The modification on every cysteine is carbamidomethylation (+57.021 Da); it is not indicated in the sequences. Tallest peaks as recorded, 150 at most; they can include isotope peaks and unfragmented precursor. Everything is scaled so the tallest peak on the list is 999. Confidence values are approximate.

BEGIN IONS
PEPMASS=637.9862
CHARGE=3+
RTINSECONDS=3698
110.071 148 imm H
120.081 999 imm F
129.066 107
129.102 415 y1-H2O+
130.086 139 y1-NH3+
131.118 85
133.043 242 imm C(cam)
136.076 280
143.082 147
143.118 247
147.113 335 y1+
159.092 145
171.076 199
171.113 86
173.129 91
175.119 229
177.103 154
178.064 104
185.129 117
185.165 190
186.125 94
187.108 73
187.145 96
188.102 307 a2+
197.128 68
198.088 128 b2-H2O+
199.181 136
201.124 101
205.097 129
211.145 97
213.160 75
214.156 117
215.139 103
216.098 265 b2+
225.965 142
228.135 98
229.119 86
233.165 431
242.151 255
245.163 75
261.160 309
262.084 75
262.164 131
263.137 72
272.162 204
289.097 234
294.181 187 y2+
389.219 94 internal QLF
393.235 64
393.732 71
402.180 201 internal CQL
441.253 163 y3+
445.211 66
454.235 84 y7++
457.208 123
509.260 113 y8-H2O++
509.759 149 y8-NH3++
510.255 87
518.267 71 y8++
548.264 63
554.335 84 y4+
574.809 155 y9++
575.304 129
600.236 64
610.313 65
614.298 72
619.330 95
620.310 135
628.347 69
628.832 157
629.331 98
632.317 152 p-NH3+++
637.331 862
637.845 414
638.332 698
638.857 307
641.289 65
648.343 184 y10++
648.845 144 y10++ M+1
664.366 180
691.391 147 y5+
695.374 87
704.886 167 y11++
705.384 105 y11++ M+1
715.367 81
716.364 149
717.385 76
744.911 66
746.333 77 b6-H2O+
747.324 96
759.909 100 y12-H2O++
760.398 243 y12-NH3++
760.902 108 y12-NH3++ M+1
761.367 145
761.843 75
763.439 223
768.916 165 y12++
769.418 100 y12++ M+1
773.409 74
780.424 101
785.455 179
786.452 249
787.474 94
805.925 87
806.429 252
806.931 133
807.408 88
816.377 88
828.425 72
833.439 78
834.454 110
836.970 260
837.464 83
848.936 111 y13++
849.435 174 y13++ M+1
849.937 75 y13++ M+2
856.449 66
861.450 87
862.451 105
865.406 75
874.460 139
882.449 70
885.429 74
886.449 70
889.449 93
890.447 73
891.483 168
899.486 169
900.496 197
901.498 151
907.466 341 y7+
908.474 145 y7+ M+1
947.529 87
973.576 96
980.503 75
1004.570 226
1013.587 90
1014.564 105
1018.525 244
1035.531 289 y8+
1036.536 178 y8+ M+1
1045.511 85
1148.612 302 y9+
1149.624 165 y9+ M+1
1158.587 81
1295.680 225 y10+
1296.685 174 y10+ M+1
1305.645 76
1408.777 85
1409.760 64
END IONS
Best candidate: NTCQLFIQTDHLFFK
Confidence: almost certain, 99%
Elemental formula: C88H130N22O24S; Matched intensity: 35%; Bonds covered: 12 of 14; Measured neutral mass: 1910.937 Da; Residues whose order the peaks leave open: N1-T2, T9-D10

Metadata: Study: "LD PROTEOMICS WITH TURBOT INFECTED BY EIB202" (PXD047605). Sample from Scophthalmus maximus. The digest was prepared with trypsin. Fragmentation: HCD; instrument: Q Exactive HF.